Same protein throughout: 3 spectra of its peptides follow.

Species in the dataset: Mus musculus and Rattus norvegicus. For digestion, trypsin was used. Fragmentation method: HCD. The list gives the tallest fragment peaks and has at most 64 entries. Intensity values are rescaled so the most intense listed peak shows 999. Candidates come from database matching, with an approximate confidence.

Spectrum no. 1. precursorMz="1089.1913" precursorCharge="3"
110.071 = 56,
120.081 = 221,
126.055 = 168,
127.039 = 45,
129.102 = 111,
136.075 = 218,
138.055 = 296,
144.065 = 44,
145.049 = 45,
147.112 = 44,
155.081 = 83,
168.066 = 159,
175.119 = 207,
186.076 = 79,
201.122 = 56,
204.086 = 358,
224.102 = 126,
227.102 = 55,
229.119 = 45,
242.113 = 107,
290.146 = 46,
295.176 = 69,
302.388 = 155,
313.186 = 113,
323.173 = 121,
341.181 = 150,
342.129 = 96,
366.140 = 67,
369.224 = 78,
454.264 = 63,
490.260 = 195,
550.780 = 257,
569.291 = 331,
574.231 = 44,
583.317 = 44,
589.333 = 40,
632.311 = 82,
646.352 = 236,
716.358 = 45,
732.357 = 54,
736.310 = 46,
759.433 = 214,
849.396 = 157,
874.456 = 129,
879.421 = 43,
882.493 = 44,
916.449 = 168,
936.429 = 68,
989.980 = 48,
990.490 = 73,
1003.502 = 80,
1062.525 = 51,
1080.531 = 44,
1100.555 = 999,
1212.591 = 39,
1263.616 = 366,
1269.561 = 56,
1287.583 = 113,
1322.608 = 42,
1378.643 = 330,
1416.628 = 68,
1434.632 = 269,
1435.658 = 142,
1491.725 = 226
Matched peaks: y1 at 175.12 | y2 at 290.15 | y4 at 490.26 | y5 at 589.33 | y6 at 646.35 | y7 at 759.43 | y8 at 874.46 | y9 at 1003.50 | y10 at 1100.56 | y10++ at 550.78 | y11 at 1263.62 | y11++ at 632.31 | y12 at 1378.64 | y13 at 1491.73 | y17++ at 916.45 | y18++ at 989.98 | b6 at 736.31 | b7 at 849.40 | b8 at 936.43 | b11 at 1287.58 | b12 at 1434.63 | y19-H2O++ at 1062.53 | b11-H2O at 1269.56 | b12-H2O at 1416.63 | internal PG at 155.08 | internal IS at 201.12 | internal PGS-H2O at 224.10 | internal PE at 227.10 | internal ID at 229.12 | internal PGS at 242.11 | internal PGSV at 341.18 | internal PED at 342.13 | internal PGSVI at 454.26 | internal PGSVID at 569.29 | F immonium at 120.08 | Y immonium at 136.08 | y18++ M+1 at 990.49 | b12 M+1 at 1435.66
Peptide call: FKDSEEISSTYFPGSVIDYPEDIGVSLDR, probability 99%

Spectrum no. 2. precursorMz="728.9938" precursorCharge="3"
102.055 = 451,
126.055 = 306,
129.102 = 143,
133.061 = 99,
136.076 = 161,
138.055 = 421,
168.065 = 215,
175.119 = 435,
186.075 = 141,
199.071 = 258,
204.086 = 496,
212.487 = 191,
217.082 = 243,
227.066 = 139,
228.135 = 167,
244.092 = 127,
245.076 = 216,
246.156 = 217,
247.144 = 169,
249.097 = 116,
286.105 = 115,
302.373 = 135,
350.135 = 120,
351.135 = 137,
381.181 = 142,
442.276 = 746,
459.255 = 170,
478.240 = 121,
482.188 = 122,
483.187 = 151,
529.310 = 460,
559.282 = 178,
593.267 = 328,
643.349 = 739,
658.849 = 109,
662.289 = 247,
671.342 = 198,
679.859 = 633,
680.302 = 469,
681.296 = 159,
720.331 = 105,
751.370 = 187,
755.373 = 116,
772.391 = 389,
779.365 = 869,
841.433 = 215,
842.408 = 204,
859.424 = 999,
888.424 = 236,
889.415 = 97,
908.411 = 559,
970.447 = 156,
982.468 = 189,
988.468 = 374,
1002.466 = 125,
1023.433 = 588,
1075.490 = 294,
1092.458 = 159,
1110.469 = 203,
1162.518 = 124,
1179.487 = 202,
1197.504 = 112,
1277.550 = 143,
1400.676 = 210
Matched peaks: y1 at 175.12 | y2 at 246.16 | y4 at 442.28 | y5 at 529.31 | y6 at 643.35 | y7 at 772.39 | y8 at 859.42 | y9 at 988.47 | y10 at 1075.49 | y11 at 1162.52 | y12 at 1277.55 | b4 at 478.24 | b5 at 593.27 | b6 at 680.30 | b7 at 779.37 | b8 at 908.41 | b9 at 1023.43 | b10 at 1110.47 | b11 at 1197.50 | y7-NH3 at 755.37 | y8-NH3 at 842.41 | b6-H2O at 662.29 | b7-H2O++ at 381.18 | b10-H2O at 1092.46 | b11-H2O at 1179.49 | a7 at 751.37 | internal SE-H2O at 199.07 | internal SE at 217.08 | internal ED-H2O at 227.07 | internal EN at 244.09 | internal ED at 245.08 | E immonium at 102.06 | Y immonium at 136.08 | b6 M+1 at 681.30
Peptide call: RASYDSVEDSSESENSPVAR, probability 99%

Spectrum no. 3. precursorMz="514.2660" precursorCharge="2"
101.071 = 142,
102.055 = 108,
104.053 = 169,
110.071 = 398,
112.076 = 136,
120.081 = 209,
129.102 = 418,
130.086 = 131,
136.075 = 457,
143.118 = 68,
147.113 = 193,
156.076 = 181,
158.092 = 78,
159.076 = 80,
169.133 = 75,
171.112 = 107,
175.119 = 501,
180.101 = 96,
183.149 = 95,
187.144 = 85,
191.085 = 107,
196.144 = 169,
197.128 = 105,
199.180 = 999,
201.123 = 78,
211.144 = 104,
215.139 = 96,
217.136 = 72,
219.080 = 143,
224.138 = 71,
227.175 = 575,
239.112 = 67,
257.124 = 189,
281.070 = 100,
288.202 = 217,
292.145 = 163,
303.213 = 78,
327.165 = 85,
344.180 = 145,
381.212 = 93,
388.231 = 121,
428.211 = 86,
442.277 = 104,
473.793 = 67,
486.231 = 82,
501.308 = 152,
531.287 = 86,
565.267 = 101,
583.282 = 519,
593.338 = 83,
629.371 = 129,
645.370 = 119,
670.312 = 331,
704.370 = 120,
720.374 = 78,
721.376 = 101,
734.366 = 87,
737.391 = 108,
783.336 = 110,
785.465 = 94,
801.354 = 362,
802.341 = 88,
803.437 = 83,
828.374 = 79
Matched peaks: y1 at 156.08 | y2 at 257.12 | y4 at 486.23 | y5 at 583.28 | y5++ at 292.15 | y6 at 670.31 | y7 at 801.35 | b2 at 227.18 | y2-H2O at 239.11 | y5-H2O at 565.27 | y7-H2O at 783.34 | a2 at 199.18 | internal PTQ at 327.17 | internal PTQT at 428.21 | Q immonium at 101.07 | M immonium at 104.05 | H immonium at 110.07
Peptide call: LLMSPTQTH, probability 99%

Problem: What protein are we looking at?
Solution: Protein piccolo (Pclo, Q9QYX7, Mus musculus).